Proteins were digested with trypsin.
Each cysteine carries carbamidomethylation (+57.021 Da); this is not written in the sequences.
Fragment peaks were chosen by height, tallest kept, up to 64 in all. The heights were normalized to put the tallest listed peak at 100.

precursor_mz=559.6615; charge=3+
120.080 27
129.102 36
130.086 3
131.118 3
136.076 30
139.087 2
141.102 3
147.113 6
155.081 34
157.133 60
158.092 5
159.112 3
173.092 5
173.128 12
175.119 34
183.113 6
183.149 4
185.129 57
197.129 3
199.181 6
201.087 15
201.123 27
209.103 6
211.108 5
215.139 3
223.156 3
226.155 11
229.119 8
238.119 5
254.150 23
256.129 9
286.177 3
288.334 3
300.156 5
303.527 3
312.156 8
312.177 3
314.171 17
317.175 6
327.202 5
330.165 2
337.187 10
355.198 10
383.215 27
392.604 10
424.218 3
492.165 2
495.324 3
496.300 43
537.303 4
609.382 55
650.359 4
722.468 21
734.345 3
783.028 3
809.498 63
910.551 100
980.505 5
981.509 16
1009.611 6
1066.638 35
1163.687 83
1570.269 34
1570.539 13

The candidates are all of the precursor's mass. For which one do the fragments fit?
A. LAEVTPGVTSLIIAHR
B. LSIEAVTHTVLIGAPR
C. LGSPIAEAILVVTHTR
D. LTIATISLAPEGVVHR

Option A. Match counts for b and y ions: 13 for A, 3 for B, 4 for C and 3 for D.

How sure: almost certain
Matched peaks: 155.081: internal-PG, 157.133: a2, 158.092: y1-NH3, 173.092: internal-AE-CO, 173.128: internal-VT-CO, 175.119: y1, 183.113: internal-VT-H2O, 185.129: b2, 201.087: internal-AE, 201.123: internal-VT, 209.103: internal-AH, 211.108: internal-EV-H2O, 229.119: internal-EV, 238.119: internal-TPG-H2O, 254.150: internal-PGV, 256.129: internal-TPG, 286.177: a3, 300.156: internal-AEV, 312.156: internal-EVT-H2O, 312.177: y2, 314.171: b3, 330.165: internal-EVT, 355.198: internal-VTPG, 383.215: y3, 496.300: y4, 609.382: y5, 722.468: y6, 809.498: y7, 910.551: y8, 1009.611: y9, 1066.638: y10, 1163.687: y11